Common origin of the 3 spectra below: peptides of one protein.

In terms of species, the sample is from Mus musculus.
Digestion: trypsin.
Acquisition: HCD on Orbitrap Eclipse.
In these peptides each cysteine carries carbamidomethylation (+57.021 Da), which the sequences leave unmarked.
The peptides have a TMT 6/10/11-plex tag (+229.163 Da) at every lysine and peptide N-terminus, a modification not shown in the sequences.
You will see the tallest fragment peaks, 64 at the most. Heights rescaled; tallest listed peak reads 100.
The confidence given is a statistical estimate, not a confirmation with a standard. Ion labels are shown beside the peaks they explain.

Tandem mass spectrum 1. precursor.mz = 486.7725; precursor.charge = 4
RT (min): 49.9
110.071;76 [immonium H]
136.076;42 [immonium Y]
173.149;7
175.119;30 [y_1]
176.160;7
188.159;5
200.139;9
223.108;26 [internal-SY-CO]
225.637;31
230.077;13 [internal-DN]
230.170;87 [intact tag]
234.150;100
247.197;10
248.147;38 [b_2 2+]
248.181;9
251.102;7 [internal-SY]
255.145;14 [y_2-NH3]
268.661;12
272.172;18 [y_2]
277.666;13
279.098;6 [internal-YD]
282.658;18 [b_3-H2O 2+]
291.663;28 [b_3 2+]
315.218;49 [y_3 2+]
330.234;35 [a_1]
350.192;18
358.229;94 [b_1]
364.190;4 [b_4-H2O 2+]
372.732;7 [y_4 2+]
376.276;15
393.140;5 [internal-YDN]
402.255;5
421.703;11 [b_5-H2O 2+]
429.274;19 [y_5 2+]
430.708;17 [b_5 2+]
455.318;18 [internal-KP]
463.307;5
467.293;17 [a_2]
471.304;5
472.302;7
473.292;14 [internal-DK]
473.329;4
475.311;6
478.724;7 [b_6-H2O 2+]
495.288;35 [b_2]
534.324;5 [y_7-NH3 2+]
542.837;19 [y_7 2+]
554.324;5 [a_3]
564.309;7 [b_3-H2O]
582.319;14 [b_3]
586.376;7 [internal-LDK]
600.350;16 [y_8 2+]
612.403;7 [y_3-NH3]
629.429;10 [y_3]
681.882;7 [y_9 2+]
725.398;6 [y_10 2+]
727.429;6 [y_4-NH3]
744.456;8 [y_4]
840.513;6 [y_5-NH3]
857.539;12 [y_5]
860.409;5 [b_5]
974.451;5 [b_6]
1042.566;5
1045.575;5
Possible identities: {"QHSYDNILDKPR": 0.99}

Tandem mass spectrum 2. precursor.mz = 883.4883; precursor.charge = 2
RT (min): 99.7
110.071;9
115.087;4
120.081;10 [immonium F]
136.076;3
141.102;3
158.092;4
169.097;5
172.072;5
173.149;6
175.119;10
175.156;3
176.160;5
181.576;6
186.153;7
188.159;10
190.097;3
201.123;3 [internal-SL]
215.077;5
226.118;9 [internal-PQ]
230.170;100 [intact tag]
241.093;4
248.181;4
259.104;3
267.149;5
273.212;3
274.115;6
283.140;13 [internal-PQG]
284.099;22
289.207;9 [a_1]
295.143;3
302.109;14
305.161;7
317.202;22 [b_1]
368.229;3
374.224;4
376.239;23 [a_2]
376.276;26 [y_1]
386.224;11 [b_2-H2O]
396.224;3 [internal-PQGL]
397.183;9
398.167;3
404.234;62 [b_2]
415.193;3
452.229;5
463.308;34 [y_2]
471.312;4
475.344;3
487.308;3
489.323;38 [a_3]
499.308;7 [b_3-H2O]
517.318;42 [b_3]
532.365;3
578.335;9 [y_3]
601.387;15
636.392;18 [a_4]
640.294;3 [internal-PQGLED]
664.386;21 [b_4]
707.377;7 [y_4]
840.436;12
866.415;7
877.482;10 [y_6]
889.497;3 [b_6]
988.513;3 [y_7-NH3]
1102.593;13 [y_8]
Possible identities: {"SSLFPQGLEDSK": 0.99}

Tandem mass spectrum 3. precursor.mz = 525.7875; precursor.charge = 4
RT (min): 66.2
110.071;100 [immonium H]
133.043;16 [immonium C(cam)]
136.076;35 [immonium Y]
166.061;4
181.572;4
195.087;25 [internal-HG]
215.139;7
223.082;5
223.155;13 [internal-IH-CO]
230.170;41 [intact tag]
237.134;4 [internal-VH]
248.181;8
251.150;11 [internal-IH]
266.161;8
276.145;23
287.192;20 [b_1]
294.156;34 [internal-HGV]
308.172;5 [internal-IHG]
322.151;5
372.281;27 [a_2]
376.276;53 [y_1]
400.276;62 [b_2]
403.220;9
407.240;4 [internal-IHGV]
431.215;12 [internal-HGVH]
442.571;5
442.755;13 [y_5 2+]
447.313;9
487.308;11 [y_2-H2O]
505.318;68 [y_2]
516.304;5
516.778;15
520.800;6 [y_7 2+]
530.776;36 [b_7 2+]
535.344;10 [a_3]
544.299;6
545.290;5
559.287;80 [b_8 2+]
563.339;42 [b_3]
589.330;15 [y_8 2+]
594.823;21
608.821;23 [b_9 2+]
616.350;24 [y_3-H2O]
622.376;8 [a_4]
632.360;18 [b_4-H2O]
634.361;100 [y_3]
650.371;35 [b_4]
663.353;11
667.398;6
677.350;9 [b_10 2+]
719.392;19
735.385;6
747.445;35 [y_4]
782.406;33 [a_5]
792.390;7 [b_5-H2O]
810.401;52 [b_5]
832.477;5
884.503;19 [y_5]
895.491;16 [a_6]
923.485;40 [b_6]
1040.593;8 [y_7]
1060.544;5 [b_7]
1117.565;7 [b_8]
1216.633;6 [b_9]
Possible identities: {"GIYSCIHGVHIEEK": 0.99}

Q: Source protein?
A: Glutamate receptor ionotropic, NMDA 2A (Grin2a, P35436).

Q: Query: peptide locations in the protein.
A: GIYSCIHGVHIEEK (866-879), QHSYDNILDKPR (1289-1300), SSLFPQGLEDSK (1341-1352).

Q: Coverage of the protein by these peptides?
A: Sequence coverage is 3% (38 of 1464 residues).